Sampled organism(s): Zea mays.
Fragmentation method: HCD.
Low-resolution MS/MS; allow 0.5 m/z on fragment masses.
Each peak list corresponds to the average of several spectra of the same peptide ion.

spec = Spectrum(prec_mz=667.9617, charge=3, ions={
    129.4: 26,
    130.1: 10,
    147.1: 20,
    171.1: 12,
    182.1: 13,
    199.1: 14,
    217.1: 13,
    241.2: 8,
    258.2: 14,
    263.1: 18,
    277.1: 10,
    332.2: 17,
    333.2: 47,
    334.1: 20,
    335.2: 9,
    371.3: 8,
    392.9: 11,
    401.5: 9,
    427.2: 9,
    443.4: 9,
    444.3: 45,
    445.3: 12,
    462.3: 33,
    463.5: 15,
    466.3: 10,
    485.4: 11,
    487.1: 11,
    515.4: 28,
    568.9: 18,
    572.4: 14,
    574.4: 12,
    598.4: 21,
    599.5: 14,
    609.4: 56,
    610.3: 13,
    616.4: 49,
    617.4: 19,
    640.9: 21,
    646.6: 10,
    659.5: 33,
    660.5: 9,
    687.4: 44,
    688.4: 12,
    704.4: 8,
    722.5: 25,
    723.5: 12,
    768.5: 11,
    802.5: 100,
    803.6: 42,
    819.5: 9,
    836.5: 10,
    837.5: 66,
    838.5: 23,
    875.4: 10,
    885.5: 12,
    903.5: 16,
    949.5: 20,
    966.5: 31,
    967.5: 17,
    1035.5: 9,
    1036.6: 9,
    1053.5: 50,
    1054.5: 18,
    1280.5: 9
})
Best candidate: TRADATADM[Oxidation]SEDLFEGEK [almost certain]
Chemical formula: C81H128N22O35S; Calculated mass: 2000.8633 Da; Explained intensity: 68%; Order taken from the database: T1-D4, G16-E17
Fragment annotation: 147.1 = y_1, 333.2 = y_3, 462.3 = y_4, 609.4 = y_5, 722.5 = y_6, 837.5 = y_7, 966.5 = y_8, 1053.5 = y_9, 444.3 = b_4, 515.4 = b_5, 616.4 = b_6, 687.4 = b_7, 802.5 = b_8, 949.5 = b_9, 1036.6 = b_10, 1280.5 = b_12, 640.9 = b_12^2, 704.4 = y_6-H2O, 1035.5 = y_9-H2O, 241.2 = b_2-NH3, 598.4 = b_6-H2O, 466.3 = b_9-H2O^2, 574.4 = b_11-H2O^2, 445.3 = b_4 M+1, 610.3 = y_5 M+1, 617.4 = b_6 M+1, 688.4 = b_7 M+1, 723.5 = y_6 M+1, 803.6 = b_8 M+1, 838.5 = y_7 M+1, 967.5 = y_8 M+1, 1054.5 = y_9 M+1